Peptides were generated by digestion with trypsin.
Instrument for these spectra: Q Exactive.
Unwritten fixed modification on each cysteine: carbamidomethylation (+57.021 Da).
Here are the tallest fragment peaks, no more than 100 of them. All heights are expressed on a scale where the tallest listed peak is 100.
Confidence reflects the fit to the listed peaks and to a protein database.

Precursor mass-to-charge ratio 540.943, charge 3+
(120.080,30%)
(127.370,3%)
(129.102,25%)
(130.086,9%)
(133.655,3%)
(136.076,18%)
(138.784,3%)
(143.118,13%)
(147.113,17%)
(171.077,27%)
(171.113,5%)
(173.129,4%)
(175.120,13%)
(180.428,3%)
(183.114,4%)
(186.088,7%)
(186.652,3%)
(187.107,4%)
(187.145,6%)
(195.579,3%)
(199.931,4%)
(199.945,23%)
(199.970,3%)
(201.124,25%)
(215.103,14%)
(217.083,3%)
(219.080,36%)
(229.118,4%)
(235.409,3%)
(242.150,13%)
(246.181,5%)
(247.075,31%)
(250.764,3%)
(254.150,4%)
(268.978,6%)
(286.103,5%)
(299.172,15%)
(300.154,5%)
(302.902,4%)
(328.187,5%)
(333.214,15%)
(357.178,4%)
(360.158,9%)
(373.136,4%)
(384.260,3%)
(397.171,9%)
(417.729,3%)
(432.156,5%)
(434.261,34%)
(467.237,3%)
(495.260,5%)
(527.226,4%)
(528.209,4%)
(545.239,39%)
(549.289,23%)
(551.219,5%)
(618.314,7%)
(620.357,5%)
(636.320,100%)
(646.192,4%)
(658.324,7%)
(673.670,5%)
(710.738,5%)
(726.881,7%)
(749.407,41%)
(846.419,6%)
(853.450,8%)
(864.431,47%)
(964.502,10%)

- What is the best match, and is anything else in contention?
  DMIQGIVDLSDTSVK
How sure: 99%

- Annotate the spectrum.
  y1-H2O+ (129.10) | y1-NH3+ (130.09) | internal GI-CO (143.12) | y1+ (147.11) | internal GI (171.11) | internal LS-CO (173.13) | internal LS-H2O (183.11) | internal QG (186.09) | internal SV (187.11) | internal LS (201.12) | internal VD (215.10) | internal DT (217.08) | a2+ (219.08) | internal DL (229.12) | internal IQ (242.15) | y2+ (246.18) | b2+ (247.08) | internal IQG (299.17) | internal IVD (328.19) | y3+ (333.21) | b3+ (360.16) | y4+ (434.26) | b5-H2O+ (527.23) | b5-NH3+ (528.21) | b5+ (545.24) | y5+ (549.29) | y6-H2O+ (618.31) | y6+ (636.32) | b6+ (658.32) | y7+ (749.41) | y8-H2O+ (846.42) | y8+ (864.43)